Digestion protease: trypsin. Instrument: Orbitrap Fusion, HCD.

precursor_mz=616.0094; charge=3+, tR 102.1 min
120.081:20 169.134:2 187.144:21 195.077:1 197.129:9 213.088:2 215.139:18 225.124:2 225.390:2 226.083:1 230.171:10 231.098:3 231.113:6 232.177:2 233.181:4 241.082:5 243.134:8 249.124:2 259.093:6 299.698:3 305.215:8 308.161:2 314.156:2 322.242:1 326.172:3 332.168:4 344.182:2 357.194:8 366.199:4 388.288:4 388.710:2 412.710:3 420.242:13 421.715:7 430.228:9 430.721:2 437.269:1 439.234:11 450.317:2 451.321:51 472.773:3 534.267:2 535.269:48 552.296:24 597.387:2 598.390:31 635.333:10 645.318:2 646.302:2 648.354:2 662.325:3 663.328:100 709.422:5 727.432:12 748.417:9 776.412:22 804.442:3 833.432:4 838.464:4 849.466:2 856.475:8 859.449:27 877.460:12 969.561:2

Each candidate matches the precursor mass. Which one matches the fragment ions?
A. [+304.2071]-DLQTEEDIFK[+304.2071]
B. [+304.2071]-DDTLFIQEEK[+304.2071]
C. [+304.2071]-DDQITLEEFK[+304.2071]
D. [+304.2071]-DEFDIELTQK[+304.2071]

It is C, [+304.2071]-DDQITLEEFK[+304.2071]. The number of matched b and y ions is 4 for A, 3 for B, 11 for C and 2 for D.

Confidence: 0.99
Interpreted peaks: 451.32: y1; 598.39: y2; 299.70: y2^2; 727.43: y3; 856.48: y4; 969.56: y5; 420.24: b1; 535.27: b2; 663.33: b3; 776.41: b4; 877.46: b5; 709.42: y3-H2O; 838.46: y4-H2O; 645.32: b3-H2O; 646.30: b3-NH3; 859.45: b5-H2O; 635.33: a3; 748.42: a4; 849.47: a5; 187.14: int IT-CO; 197.13: int IT-H2O; 215.14: int IT; 225.12: int LE-H2O; 231.10: int EE-CO; 241.08: int EE-H2O; 243.13: int LE; 259.09: int EE; 326.17: int TLE-H2O; 344.18: int TLE; 120.08: Imm-F; 305.22: whole tag